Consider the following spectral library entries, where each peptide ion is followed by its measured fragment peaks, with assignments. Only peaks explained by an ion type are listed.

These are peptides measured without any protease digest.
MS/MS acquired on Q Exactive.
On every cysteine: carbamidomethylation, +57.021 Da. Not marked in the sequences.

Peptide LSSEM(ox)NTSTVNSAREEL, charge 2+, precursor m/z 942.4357
173.129; I=68 [a2]
259.076; I=61 [internal EM(ox)-H2O]
262.086; I=89 [internal M(ox)N]
270.145; I=163 [b3-H2O]
277.086; I=64 [internal EM(ox)]
363.133; I=51 [internal M(ox)NT]
417.198; I=52 [b4]
546.290; I=246 [y4]
617.325; I=266 [y5]
704.358; I=309 [y6]
801.378; I=71 [y7-NH3]
818.401; I=918 [y7]
917.468; I=409 [y8]
1018.516; I=408 [y9]
1105.549; I=999 [y10]
1206.599; I=504 [y11]
1303.619; I=99 [y12-NH3]
1320.644; I=442 [y12]
1403.685; I=74 [y13-CH4SO]
1467.676; I=91 [y13]
Confidence in the match: almost certain, 99%

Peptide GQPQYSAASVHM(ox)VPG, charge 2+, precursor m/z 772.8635
169.061; I=225 [b2-NH3]
173.092; I=999 [y2]
186.087; I=316 [b2]
272.161; I=65 [y3]
283.141; I=66 [b3]
384.170; I=162 [internal VHM(ox)]
389.182; I=283 [internal PQY]
556.255; I=234 [y5]
680.325; I=176 [y13^2+]
907.466; I=74 [y10-CH4SO]
971.464; I=280 [y10]
1134.524; I=300 [y11]
1273.564; I=83 [b12]
1295.637; I=89 [y13-CH4SO]
1359.638; I=105 [y13]
Confidence in the match: almost certain, 99%

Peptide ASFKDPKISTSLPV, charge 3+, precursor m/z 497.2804
159.077; I=39 [b2]
161.092; I=23 [internal ST-CO]
171.077; I=44 [internal ST-H2O]
173.129; I=34 [internal IS-CO]
183.113; I=12 [internal IS-H2O]
189.087; I=24 [internal ST]
201.124; I=22 [internal IS]
215.139; I=999 [y2]
226.155; I=62 [internal PK]
244.129; I=25 [internal KD]
276.171; I=69 [internal FK]
288.134; I=67 [b3-H2O]
339.239; I=28 [internal PKI]
341.182; I=16 [internal KDP]
391.197; I=32 [internal FKD]
426.272; I=15 [internal PKIS]
434.240; I=45 [b4]
444.252; I=16 [b8^2+]
454.266; I=19 [internal DPKI]
478.230; I=35 [internal SFKD]
527.318; I=11 [internal PKIST]
531.257; I=73 [b5-H2O]
538.290; I=13 [b10^2+]
549.267; I=380 [b5]
638.352; I=14 [b12^2+]
646.319; I=28 [b6]
774.413; I=35 [b7]
859.505; I=25 [a8]
869.489; I=20 [b8-H2O]
887.498; I=59 [b8]
956.518; I=15 [b9-H2O]
974.529; I=23 [b9]
Confidence in the match: almost certain, 99%